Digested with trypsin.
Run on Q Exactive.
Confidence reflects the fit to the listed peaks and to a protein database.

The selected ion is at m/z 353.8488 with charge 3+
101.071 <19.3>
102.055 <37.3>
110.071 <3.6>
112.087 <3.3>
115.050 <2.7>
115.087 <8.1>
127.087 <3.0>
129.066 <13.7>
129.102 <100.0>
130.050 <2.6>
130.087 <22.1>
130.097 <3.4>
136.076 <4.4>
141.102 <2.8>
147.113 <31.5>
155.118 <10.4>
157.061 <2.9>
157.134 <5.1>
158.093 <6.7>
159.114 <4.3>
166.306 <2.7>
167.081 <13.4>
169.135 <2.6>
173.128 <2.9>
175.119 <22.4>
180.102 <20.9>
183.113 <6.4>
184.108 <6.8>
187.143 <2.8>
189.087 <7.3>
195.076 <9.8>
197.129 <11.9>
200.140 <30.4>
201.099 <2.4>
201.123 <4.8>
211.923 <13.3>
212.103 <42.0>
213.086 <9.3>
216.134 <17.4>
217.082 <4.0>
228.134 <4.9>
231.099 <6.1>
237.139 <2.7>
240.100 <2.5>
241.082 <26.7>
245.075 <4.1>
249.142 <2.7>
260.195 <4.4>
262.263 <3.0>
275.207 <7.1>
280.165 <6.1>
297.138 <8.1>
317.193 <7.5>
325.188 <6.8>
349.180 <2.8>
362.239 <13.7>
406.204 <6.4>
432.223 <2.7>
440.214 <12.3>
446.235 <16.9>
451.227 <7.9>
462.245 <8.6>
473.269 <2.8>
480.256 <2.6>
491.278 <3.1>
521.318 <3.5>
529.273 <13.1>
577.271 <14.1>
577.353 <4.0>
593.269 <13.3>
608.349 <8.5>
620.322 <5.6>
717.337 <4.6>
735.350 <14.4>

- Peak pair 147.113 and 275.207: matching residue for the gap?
  That is a gap of 128.094, so it matches lysine (K) (residue mass 128.095).

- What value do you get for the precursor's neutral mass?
  The m/z less the proton mass (1.00728), all multiplied by 3, is 1058.525 Da.

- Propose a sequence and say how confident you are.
  PNIDEESKK
Posterior probability: 99%

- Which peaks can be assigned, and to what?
  102.06	Imm-E
129.10	y1-H2O
130.09	y1-NH3
147.11	y1
184.11	a2
195.08	b2-NH3
212.10	b2
237.14	y4-H2O++
275.21	y2
325.19	b3
362.24	y3
440.21	b4
473.27	y4-H2O
491.28	y4
620.32	y5
717.34	y6-H2O
735.35	y6